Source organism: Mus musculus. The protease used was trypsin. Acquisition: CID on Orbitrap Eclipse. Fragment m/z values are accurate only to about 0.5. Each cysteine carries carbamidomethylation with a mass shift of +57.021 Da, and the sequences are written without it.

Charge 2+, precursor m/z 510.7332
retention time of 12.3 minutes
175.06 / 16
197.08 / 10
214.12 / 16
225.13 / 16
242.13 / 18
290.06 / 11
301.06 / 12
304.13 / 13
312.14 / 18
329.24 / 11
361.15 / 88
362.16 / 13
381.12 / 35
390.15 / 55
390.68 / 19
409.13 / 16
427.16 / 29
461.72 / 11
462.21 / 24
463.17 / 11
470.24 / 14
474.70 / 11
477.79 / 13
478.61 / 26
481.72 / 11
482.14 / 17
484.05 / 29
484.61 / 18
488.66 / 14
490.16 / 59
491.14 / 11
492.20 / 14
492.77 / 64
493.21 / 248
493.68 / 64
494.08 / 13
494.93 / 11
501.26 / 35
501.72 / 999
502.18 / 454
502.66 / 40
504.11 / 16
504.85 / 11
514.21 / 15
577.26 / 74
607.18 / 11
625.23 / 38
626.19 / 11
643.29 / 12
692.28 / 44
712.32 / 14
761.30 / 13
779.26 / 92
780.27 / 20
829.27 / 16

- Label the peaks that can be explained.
  361.15  y3
490.16  y4
577.26  y5
692.28  y6
779.26  y7
390.15  y7^2
381.12  y7-H2O^2
427.16  b4-NH3
501.72  prec-H2O^2
362.16  y3 M+1
491.14  y4 M+1
780.27  y7 M+1

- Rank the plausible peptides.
  QLSDSEGER 99%

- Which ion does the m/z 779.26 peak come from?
  The peak at m/z 779.26 is assigned to y7, which represents the last 7 residues (SDSEGER), charge 1+.